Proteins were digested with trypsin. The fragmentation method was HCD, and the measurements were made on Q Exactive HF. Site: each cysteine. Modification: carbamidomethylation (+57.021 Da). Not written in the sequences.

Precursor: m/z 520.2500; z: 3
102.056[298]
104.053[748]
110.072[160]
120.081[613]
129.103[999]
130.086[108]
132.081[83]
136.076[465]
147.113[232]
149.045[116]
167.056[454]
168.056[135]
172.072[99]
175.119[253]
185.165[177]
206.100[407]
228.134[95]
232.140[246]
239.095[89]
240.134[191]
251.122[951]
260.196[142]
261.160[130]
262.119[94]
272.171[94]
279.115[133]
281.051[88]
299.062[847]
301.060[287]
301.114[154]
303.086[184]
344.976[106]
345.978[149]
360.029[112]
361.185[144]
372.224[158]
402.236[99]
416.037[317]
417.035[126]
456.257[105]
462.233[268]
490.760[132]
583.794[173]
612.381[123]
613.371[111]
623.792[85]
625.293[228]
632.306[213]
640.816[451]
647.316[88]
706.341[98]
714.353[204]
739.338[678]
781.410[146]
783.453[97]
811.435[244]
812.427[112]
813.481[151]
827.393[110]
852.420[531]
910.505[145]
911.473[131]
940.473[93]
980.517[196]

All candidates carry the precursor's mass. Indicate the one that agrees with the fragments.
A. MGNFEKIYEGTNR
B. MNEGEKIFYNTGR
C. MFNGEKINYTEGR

Answer: C (MFNGEKINYTEGR). Number of matched b and y ions: 6 for A, 3 for B and 13 for C.

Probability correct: 99%
Interpreted peaks: 175.119 y1 +R; 232.140 y2 +G; 361.185 y3 +E; 462.233 y4 +T; 625.293 y5 +Y; 739.338 y6 +N; 852.420 y7 +I; 980.517 y8 +K; 490.760 y8^2; 583.794 y10^2 +GE; 640.816 y11^2 +N; 714.353 y12^2 +F; 279.115 b2 +MF; 632.306 y11-NH3^2; 251.122 a2; 172.072 internal NG; 228.134 internal IN; 262.119 internal FN; 301.114 internal NGE; 102.056 imm(E); 104.053 imm(M); 120.081 imm(F); 136.076 imm(Y)